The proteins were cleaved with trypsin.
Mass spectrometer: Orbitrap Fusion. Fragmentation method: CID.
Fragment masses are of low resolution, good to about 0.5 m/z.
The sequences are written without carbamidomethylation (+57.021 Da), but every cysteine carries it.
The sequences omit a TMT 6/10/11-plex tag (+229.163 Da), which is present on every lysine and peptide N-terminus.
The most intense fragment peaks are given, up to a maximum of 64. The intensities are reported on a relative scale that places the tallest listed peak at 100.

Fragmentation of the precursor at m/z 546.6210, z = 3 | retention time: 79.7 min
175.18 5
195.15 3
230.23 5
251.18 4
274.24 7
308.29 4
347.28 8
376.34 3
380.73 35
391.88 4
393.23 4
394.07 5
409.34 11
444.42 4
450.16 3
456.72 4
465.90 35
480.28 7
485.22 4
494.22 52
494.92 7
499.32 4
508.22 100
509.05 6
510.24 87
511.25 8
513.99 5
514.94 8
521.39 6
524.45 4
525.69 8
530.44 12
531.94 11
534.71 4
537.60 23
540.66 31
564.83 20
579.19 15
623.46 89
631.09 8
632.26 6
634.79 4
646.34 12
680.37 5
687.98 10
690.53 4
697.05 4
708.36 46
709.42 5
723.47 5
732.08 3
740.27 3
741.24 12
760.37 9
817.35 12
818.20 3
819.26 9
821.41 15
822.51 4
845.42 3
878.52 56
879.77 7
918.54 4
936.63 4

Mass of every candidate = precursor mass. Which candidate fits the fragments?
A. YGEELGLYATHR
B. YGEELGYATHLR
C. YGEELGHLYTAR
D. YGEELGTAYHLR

The answer is YGEELGHLYTAR, option C.

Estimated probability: 99%
Peak labels: 508.22 = b7++, 623.46 = y11++ or y5, 510.24 = y4, 878.52 = b6, 708.36 = b4, 465.90 = y8++, 380.73 = y6++, 540.66 = precursor-H2O+++, 564.83 = b8++, 579.19 = b3, 821.41 = b5, 817.35 = y7, 530.44 = y9++, 646.34 = b9++, 409.34 = y7++, 687.98 = b10-H2O++, 760.37 = y6, 511.25 = y4 isotope, 347.28 = y3, 709.42 = b4 isotope, 175.18 = y1, 680.37 = a4, 393.23 = b1, 822.51 = b5 isotope, 450.16 = b2, 818.20 = y7 isotope